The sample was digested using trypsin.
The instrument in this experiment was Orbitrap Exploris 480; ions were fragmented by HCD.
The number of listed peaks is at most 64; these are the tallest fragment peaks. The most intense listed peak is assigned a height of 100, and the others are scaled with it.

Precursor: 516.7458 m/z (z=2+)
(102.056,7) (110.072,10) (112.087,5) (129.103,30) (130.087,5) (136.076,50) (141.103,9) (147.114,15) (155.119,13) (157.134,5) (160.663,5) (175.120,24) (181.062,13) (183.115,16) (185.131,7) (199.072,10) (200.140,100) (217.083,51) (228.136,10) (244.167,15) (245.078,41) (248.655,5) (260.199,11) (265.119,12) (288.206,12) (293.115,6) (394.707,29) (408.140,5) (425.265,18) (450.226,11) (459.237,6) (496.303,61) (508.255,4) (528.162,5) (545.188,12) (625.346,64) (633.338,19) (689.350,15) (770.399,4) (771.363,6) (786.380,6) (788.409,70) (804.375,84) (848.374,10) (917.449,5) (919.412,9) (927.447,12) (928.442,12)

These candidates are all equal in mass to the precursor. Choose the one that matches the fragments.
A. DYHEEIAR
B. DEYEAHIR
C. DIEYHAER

Which one? B, DEYEAHIR. The matched b and y ions number 2 for A, 11 for B and 3 for C.

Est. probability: 99%
Annotation: y1 = 175.120 | y2 = 288.206 | y3 = 425.265 | y4 = 496.303 | y4 2+ = 248.655 | y5 = 625.346 | y6 = 788.409 | y6 2+ = 394.707 | y7 = 917.449 | b2 = 245.078 | b3 = 408.140 | y6-H2O = 770.399 | y7-H2O 2+ = 450.226 | a2 = 217.083 | int EY-CO = 265.119 | int EY = 293.115 | immonium E = 102.056 | immonium H = 110.072 | immonium R-NH3 = 112.087 | immonium Y = 136.076